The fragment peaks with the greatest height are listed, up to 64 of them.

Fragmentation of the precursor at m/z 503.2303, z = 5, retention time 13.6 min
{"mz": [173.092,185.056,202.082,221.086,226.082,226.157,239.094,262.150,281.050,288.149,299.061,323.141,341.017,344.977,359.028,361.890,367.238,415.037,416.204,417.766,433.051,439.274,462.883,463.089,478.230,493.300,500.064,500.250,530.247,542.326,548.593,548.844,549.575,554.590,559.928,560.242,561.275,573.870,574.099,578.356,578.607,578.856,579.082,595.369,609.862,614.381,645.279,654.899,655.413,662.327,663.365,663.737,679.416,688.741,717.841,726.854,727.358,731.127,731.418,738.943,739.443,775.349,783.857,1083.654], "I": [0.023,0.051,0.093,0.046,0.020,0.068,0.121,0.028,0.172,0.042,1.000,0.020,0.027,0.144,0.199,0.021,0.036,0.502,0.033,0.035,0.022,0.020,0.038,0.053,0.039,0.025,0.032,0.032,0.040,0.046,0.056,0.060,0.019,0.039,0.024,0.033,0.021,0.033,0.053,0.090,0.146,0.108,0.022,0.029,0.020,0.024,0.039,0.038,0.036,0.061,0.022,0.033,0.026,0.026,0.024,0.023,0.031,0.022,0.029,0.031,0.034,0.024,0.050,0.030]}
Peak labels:
262.150,y(2)
288.149,b(2)
323.141,b(5)(2+)
416.204,b(3)
478.230,y(4)
530.247,b(4)
561.275,y(9)(2+)
645.279,b(5)
662.327,y(11)(2+)
717.841,y(12)-H2O(2+)
726.854,y(12)(2+)
727.358,y(12)(2+) M+1
775.349,y(13)-NH3(2+)
783.857,y(13)(2+)
Likeliest peptide: RMQNDTAENETTEKEEKSESR
Posterior probability: 0.90
Lower-ranked matches: -
Mods: none | Chemical formula: C97H162N32O44S | Calculated mass: 2511.1143 Da | Explained intensity: 11% | Bond coverage: 10 of 20 | Protein match: Caldesmon (CALD1, Q05682) | Position in protein: 136-156 | Organism: Homo sapiens | Order not fixed by the main ion series: R1-M2, T6-E8, E13-K17, S18-E19, S20-R21

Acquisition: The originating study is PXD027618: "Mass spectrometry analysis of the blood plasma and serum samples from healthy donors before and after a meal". Source organism: Homo sapiens. Conditions of this sample: material: blood serum; clinical group: healthy; extract: endogenous peptides (below 10 kDa ultrafiltrate, C18 desalted). The spectra come from peptides that were not subjected to protease digestion. The experiment used Q Exactive HF as its mass spectrometer.